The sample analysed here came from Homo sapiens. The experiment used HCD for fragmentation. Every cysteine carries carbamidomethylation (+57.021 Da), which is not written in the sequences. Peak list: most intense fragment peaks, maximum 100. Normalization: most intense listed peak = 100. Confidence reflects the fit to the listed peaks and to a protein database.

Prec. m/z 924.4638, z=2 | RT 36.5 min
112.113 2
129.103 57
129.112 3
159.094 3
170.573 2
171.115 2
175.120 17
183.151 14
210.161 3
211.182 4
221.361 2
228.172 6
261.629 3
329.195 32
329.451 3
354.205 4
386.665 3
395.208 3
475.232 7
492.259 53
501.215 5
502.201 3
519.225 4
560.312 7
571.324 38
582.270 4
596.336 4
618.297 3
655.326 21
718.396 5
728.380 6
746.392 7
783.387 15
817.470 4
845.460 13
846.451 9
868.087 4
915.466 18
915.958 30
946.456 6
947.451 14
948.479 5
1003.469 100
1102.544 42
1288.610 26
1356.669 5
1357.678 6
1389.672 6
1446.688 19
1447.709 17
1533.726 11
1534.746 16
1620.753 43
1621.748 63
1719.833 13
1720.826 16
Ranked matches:
1) KVSSGTWVGYQYPGYR (firm, 99%)
Calculated monoisotopic mass: 1846.9002 Da | Mass error: +6.9 ppm | From protein: Beta-crystallin B1 (CRYBB1, P53674) | Position in protein: 187-202
Matched peaks: 159.09 imm. W, 175.12 y1, 210.16 b2-H2O, 228.17 b2, 395.21 y3, 475.23 y4-NH3, 492.26 y4, 560.31 b6, 655.33 y5, 718.40 a7, 728.38 b7-H2O, 746.39 b7, 783.39 y6, 817.47 a8, 845.46 b8, 915.47 precursor-H2O(2+), 915.96 precursor-NH3(2+), 946.46 y7, 1003.47 y8, 1102.54 y9, 1288.61 y10, 1356.67 b12, 1357.68 b12 iso1, 1389.67 y11, 1446.69 y12, 1533.73 y13, 1620.75 y14, 1621.75 y14 iso1, 1719.83 y15, 1720.83 y15 iso1